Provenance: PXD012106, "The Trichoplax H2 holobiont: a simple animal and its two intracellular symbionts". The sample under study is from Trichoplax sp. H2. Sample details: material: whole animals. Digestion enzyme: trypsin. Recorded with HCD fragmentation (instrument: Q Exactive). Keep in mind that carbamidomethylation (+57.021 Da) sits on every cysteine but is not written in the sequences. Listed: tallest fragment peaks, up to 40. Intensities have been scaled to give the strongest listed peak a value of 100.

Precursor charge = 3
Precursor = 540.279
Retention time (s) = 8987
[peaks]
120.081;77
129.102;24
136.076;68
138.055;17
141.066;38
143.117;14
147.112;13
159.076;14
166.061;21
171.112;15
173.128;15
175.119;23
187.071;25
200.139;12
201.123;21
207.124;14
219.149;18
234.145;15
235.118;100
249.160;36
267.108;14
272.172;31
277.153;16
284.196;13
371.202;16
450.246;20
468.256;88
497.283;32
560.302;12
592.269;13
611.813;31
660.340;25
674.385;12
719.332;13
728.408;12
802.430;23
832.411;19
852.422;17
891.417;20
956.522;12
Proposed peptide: ADLPHEVEFLPHSK, probability 99%
Mods: none | Molecular formula: C74H111N19O22 | Theoretical neutral mass: 1617.8151 Da | Explained intensity: 40% | Order not fixed by the main ion series: A1-D2, H5-E6, V7-E8, F9-L10
Peaks accounted for: 468.26: y4, 120.08: Imm-F, 611.81: y10++, 187.07: b2, 660.34: y11++, 129.10: y1-H2O, 891.42: b8, 450.25: y4-H2O, 371.20: y3, 234.15: y2, 159.08: a2, 147.11: y1, 592.27: int. PHEVE, 728.41: y6, 956.52: y8